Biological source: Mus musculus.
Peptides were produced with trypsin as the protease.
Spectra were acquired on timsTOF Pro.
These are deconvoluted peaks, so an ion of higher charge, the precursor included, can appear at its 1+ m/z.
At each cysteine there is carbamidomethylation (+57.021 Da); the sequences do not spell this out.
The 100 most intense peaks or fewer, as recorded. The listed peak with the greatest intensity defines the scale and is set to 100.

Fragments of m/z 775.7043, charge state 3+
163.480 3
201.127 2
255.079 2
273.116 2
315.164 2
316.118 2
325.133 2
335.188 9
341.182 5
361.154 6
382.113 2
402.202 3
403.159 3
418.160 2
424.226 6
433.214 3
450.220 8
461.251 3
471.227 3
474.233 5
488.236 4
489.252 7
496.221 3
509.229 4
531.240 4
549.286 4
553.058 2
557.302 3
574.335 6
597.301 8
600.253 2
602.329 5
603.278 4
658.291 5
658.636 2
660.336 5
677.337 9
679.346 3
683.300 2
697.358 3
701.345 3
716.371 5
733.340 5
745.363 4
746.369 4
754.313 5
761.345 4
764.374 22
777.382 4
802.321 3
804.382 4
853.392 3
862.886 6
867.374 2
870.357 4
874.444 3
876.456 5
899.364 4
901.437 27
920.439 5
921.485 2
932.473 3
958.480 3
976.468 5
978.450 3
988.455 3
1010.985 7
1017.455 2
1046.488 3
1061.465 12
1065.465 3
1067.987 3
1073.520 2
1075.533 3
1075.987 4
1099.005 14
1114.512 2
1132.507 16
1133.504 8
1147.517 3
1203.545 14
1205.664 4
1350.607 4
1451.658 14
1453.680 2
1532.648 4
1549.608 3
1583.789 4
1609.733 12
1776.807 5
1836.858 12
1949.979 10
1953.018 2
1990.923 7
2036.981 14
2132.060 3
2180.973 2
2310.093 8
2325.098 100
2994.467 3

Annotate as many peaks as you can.
y3 at 335.188 | y4 at 450.220 | y5 at 549.286 | y6 at 677.337 | y7 at 764.374 | y8 at 901.437 | y9 at 1061.465 | y9++ at 531.240 | y10 at 1132.507 | y11 at 1203.545 | y12 at 1350.607 | y13 at 1451.658 | y15 at 1609.733 | y17 at 1836.858 | y19 at 2036.981 | y20++ at 1099.005 | b4 at 489.252 | b5 at 602.329 | b6 at 716.371 | b7++ at 402.202 | b8 at 874.444 | b11++ at 597.301 | b16 at 1776.807 | b18 at 1990.923 | y7-H2O at 746.369 | y10-H2O at 1114.512 | y16-H2O++ at 853.392 | b9-NH3 at 958.480 | a4 at 461.251 | a5 at 574.335 | p at 2325.098 | internal INS at 315.164 | internal CSI at 361.154 | y10 isotope at 1133.504

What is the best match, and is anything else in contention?
- KCSIINSATFAACHSQVDSTK	secure, 99%

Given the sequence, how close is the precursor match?
The theoretical m/z is 775.7036, which gives an error of +0.9 ppm.

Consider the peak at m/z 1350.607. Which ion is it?
m/z 1350.607 corresponds to y12, i.e. the last 12 residues (FAACHSQVDSTK), charge 1+.